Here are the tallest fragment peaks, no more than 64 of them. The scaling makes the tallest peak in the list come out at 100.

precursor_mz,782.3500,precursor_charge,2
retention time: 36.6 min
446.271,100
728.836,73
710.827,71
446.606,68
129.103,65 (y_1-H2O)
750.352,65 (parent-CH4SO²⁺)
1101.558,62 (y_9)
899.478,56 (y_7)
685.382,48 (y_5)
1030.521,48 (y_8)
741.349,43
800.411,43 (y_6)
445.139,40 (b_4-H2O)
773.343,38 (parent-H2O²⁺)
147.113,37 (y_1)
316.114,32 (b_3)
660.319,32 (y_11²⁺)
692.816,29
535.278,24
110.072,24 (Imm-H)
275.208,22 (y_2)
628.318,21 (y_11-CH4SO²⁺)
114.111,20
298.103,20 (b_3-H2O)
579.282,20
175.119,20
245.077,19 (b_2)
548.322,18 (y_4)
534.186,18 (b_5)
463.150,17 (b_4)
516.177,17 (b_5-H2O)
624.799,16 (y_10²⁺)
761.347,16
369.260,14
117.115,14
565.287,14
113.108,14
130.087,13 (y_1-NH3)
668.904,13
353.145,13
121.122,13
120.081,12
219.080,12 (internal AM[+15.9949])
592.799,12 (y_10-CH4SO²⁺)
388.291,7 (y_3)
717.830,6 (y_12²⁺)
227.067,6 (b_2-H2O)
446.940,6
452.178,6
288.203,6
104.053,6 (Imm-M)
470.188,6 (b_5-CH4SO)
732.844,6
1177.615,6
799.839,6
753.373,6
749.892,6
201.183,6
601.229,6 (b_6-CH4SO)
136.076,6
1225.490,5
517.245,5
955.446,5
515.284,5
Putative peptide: EDAM[+15.9949]AMVDHC[+57.0215]LKK
Conf.: confident, 99%
Mods: oxidation on M4 and carbamidomethylation on C10; Chemical formula: C63H106N18O22S3; Theoretical neutral mass: 1562.6891 Da; Protein match: Matrin-3 (MATR3, P43243); Neutral mass: 1562.685 Da; Order not fixed by the main ion series: none

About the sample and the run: The sample material stems from Homo sapiens. Peptides were produced with trypsin as the protease. Fragmentation was done with HCD.